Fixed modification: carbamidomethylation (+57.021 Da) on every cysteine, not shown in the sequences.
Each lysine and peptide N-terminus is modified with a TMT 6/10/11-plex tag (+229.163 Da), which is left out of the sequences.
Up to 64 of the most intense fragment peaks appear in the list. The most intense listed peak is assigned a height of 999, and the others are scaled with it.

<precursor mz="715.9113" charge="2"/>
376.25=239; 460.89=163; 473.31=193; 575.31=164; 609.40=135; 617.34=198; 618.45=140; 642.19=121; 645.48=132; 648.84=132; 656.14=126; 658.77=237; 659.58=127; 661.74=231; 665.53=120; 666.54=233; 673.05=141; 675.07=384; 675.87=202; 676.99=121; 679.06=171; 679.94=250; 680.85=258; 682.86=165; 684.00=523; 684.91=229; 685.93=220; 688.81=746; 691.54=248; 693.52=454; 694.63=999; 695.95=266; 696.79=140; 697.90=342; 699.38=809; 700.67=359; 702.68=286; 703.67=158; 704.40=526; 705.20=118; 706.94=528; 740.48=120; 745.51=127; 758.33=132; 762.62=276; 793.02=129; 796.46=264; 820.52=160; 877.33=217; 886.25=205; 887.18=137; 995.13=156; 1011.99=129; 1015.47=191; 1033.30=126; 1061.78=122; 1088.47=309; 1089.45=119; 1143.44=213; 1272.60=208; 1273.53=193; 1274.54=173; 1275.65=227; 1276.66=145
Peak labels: 617.34 = a4+ | 645.48 = b4+ | 706.94 = precursor-H2O++ | 740.48 = b5-H2O+ | 758.33 = b5+ | 1015.47 = b7+ | 1088.47 = y9+ | 1089.45 = y9+ M+1 | 1143.44 = b8+
Rank 1: LNTSIQEQLR (90%)
Chemical formula: C58[13C]4H108N17[15N]O20
Precursor mass error: -0.8 ppm
Bond coverage: 5 of 9
Source protein: Protein unc-45 homolog B (Unc45b, Q8CGY6)
Species: Mus musculus
Residues whose order the peaks leave open: N2-S4, Q6-E7, L9-R10

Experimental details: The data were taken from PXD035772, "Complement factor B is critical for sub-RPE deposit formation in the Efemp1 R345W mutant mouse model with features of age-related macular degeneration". The sample was taken from Mus musculus. The peptides come from proteins digested with trypsin. Acquired on Orbitrap Fusion Lumos with CID. Fragments were measured at unit resolution, so match them within 0.5 m/z.